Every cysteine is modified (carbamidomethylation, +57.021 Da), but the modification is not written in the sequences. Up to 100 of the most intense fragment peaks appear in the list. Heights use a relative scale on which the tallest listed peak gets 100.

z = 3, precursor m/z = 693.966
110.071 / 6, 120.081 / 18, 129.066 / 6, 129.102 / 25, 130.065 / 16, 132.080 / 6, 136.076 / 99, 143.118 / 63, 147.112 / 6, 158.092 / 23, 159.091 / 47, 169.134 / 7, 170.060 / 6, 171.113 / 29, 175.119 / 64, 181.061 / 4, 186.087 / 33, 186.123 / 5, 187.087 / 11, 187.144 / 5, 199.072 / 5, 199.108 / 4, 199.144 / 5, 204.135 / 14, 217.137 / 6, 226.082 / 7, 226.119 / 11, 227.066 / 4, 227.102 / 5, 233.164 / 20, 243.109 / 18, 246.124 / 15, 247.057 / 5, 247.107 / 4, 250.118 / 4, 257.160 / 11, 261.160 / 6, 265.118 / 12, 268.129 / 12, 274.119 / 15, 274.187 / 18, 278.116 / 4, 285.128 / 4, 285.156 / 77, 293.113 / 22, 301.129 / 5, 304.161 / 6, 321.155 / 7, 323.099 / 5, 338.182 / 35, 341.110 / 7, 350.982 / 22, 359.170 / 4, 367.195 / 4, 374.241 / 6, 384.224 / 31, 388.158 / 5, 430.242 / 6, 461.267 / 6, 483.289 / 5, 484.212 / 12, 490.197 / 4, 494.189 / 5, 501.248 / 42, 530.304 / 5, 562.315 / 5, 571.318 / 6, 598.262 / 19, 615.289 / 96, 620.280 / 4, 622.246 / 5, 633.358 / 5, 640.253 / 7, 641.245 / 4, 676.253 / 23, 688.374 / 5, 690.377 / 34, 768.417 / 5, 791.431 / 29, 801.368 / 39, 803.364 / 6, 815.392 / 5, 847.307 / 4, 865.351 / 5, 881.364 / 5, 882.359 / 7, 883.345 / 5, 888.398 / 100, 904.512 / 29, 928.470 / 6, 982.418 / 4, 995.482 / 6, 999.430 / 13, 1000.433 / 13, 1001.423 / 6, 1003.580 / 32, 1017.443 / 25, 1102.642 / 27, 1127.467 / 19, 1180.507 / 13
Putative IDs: {"GLEDNQGGQYESWNYYR with an M+1 precursor": 0.90}
Bond coverage: 9 of 16; Protein match: DnaJ homolog subfamily C member 10 (DNAJC10, Q8IXB1); Residues: 103-119; Protein's organism: Homo sapiens; Neutral mass: 2078.876 Da (M+1 peak); Order not fixed by the main ion series: G1-L2, E3-Q9
Labelled peaks:
136.08,imm(Y)
143.12,a2
158.09,y1-17
159.09,imm(W)
171.11,b2
175.12,y1
186.09,QG internal
243.11,NQ internal
246.12,SW-28 internal
265.12,YE-28 internal
274.12,SW internal
293.11,YE internal
301.13,WN internal
321.16,y2-17
338.18,y2
388.16,SWN internal
501.25,y3
598.26,y4-17
615.29,y4
640.25,b6-17
801.37,y5
882.36,b9-17
888.40,y6
999.43,y7-18
1000.43,y7-18 13C
1017.44,y7
1180.51,y8

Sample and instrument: organism=Homo sapiens. Digestion protease: trypsin. Fragmented using HCD.